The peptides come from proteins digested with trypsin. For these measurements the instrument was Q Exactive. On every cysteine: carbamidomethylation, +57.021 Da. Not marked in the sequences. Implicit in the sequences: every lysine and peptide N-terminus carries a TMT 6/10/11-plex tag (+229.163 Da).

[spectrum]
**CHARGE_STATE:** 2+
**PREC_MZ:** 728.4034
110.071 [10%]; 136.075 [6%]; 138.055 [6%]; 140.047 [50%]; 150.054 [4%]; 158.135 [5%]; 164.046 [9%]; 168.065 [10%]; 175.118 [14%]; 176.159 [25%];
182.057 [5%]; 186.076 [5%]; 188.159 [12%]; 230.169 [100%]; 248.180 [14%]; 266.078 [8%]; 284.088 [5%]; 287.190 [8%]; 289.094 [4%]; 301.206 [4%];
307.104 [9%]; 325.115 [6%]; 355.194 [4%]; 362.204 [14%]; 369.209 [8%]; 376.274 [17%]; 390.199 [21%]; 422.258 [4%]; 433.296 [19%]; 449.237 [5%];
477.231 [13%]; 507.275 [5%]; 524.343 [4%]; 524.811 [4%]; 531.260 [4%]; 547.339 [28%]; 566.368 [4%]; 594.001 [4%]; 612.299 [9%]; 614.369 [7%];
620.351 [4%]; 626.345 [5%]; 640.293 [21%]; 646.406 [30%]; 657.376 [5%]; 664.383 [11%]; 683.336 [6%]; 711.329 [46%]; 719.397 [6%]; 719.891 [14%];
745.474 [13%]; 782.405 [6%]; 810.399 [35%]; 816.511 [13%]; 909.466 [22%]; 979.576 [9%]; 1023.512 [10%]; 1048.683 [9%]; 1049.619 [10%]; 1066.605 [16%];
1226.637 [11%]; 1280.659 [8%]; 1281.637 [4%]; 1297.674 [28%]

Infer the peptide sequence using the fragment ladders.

Neutral precursor mass: 1454.792 Da, from m/z 728.4034 at charge 2+.

y series, read from the C-terminus, beginning at water plus a proton (19.018):
y1 376.274: +357.256 = K(+229.16)
y2 433.296: +57.022 = G
y3 547.339: +114.043 = N
y4 646.406: +99.067 = V
y5 745.474: +99.068 = V
y6 816.511: +71.037 = A
y7 979.576: +163.065 = Y
y8 1066.605: +87.029 = S
Subtracting the last y ion from MH+: 389.19 = C(+57.02) with the terminal +229.16

From a start of one proton (1.007), the b ions read from the N-terminal end:
b1 390.199: +389.192 = C(+57.02) with the terminal +229.16
b2 477.231: +87.032 = S
b3 640.293: +163.062 = Y
b4 711.329: +71.036 = A
b5 810.399: +99.070 = V
b6 909.466: +99.067 = V
b7 1023.512: +114.046 = N
Beyond the last b ion, up to the whole peptide (MH+, less water): 414.28 = a gap that could be G + K(+229.16)

Calculated mass 1454.796 Da; matched peptide CSYAVVNGK.

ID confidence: secure, 99%
Peaks accounted for: 136.08 Imm-Y, 230.17 whole tag, 362.20 a1, 376.27 y1, 390.20 b1, 433.30 y2, 449.24 a2, 477.23 b2, 547.34 y3, 612.30 a3, 640.29 b3, 646.41 y4, 683.34 a4, 711.33 b4, 719.40 p-H2O 2+, 719.89 p-NH3 2+, 745.47 y5, 782.41 a5, 810.40 b5, 816.51 y6, 909.47 b6, 979.58 y7, 1023.51 b7, 1066.61 y8